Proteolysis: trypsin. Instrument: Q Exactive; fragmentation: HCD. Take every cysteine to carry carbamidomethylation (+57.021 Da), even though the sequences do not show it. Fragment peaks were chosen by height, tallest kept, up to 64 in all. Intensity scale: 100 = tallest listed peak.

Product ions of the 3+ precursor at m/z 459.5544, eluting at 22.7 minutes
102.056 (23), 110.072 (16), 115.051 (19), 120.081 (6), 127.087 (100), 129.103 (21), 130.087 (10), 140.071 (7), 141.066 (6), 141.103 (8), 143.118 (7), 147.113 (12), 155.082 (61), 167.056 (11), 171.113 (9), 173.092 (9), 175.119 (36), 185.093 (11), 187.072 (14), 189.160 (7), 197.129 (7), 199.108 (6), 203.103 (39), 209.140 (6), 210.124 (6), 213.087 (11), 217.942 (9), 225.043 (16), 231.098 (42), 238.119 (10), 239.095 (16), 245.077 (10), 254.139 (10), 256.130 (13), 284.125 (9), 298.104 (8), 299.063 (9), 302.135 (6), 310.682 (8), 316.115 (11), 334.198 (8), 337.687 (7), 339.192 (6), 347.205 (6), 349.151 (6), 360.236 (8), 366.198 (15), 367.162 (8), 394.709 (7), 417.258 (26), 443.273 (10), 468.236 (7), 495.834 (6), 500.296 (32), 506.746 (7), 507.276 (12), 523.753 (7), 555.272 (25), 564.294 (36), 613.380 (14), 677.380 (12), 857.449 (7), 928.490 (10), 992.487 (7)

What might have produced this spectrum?
GPTEADELM[+15.9949]K[+114.0429]R
Certainty: firm, 99%

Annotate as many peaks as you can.
102.056,immonium E
127.087,a2
155.082,b2
175.119,y1
238.119,b3-H2O
256.130,b3
284.125,int(TEA-H2O)
298.104,int(EAD-H2O)
302.135,int(TEA)
316.115,int(EAD)
339.192,y4++
367.162,b4-H2O
394.709,y5-H2O++
417.258,y2
500.296,y3-CH4SO
564.294,y3
613.380,y4-CH4SO
677.380,y4
857.449,y6-CH4SO
928.490,y7-CH4SO
992.487,y7

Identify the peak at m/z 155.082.
Peak m/z 155.082 -> b2: the first 2 residues (GP), charge 1+.